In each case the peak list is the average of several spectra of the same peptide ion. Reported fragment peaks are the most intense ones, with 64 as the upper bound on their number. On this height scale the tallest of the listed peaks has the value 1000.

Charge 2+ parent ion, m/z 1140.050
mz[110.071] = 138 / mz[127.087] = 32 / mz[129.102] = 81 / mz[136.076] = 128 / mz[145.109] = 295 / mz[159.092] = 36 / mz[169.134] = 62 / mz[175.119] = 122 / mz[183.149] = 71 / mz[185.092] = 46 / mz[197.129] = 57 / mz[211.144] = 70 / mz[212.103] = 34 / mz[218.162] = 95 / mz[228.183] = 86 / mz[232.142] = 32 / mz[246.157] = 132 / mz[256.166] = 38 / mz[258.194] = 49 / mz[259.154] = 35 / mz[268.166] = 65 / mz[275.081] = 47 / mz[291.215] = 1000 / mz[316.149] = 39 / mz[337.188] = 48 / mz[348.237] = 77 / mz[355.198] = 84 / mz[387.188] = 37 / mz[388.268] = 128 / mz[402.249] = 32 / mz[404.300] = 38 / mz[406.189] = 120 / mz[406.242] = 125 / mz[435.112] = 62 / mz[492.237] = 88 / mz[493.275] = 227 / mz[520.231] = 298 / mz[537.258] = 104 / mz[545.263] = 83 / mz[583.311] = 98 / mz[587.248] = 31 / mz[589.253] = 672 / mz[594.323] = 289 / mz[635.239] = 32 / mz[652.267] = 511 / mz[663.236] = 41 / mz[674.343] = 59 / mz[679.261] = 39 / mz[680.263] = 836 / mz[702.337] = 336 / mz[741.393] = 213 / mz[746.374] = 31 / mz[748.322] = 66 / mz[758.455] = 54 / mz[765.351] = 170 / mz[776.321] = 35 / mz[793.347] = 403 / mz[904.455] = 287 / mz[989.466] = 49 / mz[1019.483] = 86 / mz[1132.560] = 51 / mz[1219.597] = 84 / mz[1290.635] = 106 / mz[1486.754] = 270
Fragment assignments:
136.08 → immonium Y
145.11 → tag ion
169.13 → internal-PV-28
183.15 → internal-IP-28
197.13 → internal-PV
211.14 → internal-IP
218.16 → a1
246.16 → b1
268.17 → internal-PVA
275.08 → internal-C[Carbamidomethyl]N
291.22 → y1
316.15 → internal-SLD
355.20 → internal-PVAS
387.19 → internal-ASLD
406.19 → b2
406.24 → y2
435.11 → internal-C[Carbamidomethyl]NC[Carbamidomethyl]
492.24 → a3
493.28 → y3
520.23 → b3
583.31 → internal-PVASLD
594.32 → y4
652.27 → a4
663.24 → b4-17
680.26 → b4
741.39 → y5
765.35 → a5
776.32 → b5-17
793.35 → b5
904.46 → y6
989.47 → b7
1019.48 → y7
1132.56 → y8
1219.60 → y9
1290.64 → y10
1486.75 → y12
Call: [iTRAQ4plex]-TC[Carbamidomethyl]NC[Carbamidomethyl]IPVASLDYFTSDK[iTRAQ4plex] (0.99)
Mods: an iTRAQ 4-plex tag on the N-terminus, carbamidomethylation on C2, carbamidomethylation on C4 and an iTRAQ 4-plex tag on K17
Calculated monoisotopic mass: 2278.0853 Da
Share of listed intensity explained: 72%
Bonds covered: 15 of 16

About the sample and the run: Species of origin: Plasmodium falciparum. Fragmentation method: HCD.